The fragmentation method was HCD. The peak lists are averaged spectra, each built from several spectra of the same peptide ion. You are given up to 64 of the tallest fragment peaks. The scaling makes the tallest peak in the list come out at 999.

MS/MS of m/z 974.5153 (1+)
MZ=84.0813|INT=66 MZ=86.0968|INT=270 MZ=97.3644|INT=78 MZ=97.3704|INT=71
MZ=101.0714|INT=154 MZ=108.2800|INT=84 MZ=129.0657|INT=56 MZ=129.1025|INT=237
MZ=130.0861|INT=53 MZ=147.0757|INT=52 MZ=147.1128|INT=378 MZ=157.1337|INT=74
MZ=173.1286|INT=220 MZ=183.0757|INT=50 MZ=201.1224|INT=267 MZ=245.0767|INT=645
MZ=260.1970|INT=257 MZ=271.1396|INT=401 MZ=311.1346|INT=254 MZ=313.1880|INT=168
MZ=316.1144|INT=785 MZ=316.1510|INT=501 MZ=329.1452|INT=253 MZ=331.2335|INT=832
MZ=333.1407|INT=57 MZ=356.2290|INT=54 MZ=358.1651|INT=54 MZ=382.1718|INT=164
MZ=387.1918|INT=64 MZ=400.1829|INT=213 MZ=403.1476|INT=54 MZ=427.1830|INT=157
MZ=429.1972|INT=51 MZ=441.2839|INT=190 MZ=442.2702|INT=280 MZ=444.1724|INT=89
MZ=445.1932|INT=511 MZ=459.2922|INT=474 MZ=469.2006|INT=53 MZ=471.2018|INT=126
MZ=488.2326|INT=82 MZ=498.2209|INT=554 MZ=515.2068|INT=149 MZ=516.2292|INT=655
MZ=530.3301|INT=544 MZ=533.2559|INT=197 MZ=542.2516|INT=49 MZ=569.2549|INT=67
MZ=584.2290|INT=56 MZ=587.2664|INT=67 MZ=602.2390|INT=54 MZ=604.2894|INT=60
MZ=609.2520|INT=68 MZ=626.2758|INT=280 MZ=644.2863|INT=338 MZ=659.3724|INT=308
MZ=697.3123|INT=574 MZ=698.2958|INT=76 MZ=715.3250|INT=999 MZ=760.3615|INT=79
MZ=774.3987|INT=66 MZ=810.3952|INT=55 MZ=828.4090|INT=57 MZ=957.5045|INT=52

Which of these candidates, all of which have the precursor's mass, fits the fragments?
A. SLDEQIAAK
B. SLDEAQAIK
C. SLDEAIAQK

Final answer: B, SLDEAQAIK. The matched b and y ions number 8 for A, 14 for B and 10 for C.

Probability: 99%
Assigned peaks: 84.0813 -> immonium K-NH3; 86.0968 -> immonium L/I; 101.0714 -> immonium Q; 129.1025 -> y1-H2O; 147.1128 -> y1; 173.1286 -> a2; 201.1224 -> b2; 245.0767 -> internal DE; 260.1970 -> y2; 271.1396 -> internal AQA; 311.1346 -> internal EAQ-H2O; 313.1880 -> internal QAI; 316.1144 -> internal DEA; 316.1510 -> b3; 329.1452 -> internal EAQ; 331.2335 -> y3; 358.1651 -> internal LDE; 400.1829 -> internal EAQA; 427.1830 -> b4-H2O; 429.1972 -> internal LDEA; 441.2839 -> y4-H2O; 442.2702 -> y4-NH3; 444.1724 -> internal DEAQ; 445.1932 -> b4; 459.2922 -> y4; 488.2326 -> a5; 498.2209 -> b5-H2O; 516.2292 -> b5; 530.3301 -> y5; 626.2758 -> b6-H2O; 644.2863 -> b6; 659.3724 -> y6; 697.3123 -> b7-H2O; 698.2958 -> b7-NH3; 715.3250 -> b7; 774.3987 -> y7; 810.3952 -> b8-H2O; 828.4090 -> b8